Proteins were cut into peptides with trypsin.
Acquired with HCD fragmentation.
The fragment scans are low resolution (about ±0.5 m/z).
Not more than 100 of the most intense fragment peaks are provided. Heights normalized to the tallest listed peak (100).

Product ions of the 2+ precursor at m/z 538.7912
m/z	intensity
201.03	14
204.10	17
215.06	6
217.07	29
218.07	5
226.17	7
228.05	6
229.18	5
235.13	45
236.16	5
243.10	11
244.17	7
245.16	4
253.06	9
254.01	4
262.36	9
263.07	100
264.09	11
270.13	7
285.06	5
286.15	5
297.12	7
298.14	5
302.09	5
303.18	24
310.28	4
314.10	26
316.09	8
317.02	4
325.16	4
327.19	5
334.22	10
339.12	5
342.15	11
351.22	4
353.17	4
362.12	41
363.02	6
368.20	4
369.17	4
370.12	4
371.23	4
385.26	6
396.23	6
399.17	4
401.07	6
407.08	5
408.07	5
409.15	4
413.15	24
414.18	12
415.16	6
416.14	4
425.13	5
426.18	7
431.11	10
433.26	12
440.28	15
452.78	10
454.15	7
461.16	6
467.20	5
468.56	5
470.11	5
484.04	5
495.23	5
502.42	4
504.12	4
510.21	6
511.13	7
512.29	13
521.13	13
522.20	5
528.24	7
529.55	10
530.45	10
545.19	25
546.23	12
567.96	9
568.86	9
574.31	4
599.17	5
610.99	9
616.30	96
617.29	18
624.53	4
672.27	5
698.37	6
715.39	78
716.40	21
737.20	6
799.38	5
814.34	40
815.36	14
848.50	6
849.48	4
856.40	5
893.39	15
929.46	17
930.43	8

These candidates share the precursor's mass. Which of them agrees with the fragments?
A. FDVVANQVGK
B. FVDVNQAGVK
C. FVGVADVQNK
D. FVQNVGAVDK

A
Matched b and y ions per candidate: 12 for A, 9 for B, 4 for C and 8 for D.

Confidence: 0.99
Identified fragments: 204.10 = y2, 235.13 = a2, 263.07 = b2, 303.18 = y3, 334.22 = a3, 362.12 = b3, 363.02 = b3 isotope, 413.15 = y4-H2O, 431.11 = y4, 433.26 = a4, 461.16 = b4, 528.24 = y5-NH3, 545.19 = y5, 546.23 = y5 isotope, 616.30 = y6, 617.29 = y6 isotope, 698.37 = y7-NH3, 715.39 = y7, 716.40 = y7 isotope, 814.34 = y8, 815.36 = y8 isotope, 856.40 = b8-NH3, 929.46 = y9